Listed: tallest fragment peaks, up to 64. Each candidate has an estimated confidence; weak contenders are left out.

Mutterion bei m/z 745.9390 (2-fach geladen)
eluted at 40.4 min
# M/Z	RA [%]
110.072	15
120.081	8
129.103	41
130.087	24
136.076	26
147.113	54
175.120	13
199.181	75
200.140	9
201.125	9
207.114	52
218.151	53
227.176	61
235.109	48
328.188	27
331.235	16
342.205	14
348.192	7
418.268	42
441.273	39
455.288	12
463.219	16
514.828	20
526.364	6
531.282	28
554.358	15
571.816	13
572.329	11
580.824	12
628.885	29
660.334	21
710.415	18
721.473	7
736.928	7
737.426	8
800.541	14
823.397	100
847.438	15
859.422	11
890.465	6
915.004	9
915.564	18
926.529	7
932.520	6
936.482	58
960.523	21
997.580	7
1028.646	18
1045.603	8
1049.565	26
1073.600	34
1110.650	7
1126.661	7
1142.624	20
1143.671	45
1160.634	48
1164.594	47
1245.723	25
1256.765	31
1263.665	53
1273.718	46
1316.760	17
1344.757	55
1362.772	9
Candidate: AYLDIDRIISLAK (confidence 99%)
PTMs: none | Error: +8.7 ppm | Matched intensity: 58% | Cleavages seen: 12 of 12 | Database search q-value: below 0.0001 | Protein: Pyruvate carboxylase (DVU_1834, Q72B06) | Order not shown by the fragments: none
Fragment assignments: [(147.113, "y1"), (218.151, "y2"), (331.235, "y3"), (418.268, "y4"), (800.541, "y7"), (915.564, "y8"), (1028.646, "y9"), (514.828, "y9++"), (1143.671, "y10"), (1256.765, "y11"), (628.885, "y11++"), (710.415, "y12++"), (235.109, "b2"), (348.192, "b3"), (463.219, "b4"), (847.438, "b7"), (960.523, "b8"), (1073.600, "b9"), (1160.634, "b10"), (580.824, "b10++"), (1273.718, "b11"), (1344.757, "b12"), (129.103, "y1-H2O"), (130.087, "y1-NH3"), (200.140, "y2-H2O"), (201.125, "y2-NH3"), (1126.661, "y10-NH3"), (1142.624, "b10-H2O"), (571.816, "b10-H2O++"), (207.114, "a2"), (932.520, "a8"), (1045.603, "a9"), (1245.723, "a11"), (1316.760, "a12"), (736.928, "parent-H2O++"), (737.426, "parent-NH3++"), (342.205, "int. LDI"), (136.076, "imm(Y)")]
Probable second peptide in the scan: LIVDLIYEGGLER, 2+, precursor 745.42. Ions: y1 175.120, b2 227.176, b4 441.273, b5 554.358, y6 660.334, y7 823.397, y8 936.482, y9 1049.565, y10 1164.594, y11 1263.665

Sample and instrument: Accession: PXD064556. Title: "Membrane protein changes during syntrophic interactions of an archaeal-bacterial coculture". Species listed for the study: Nitratidesulfovibrio vulgaris str. Hildenborough and Methanococcus maripaludis S2. Digestion enzyme: trypsin. Spectra were recorded on Orbitrap Exploris 480 using HCD fragmentation.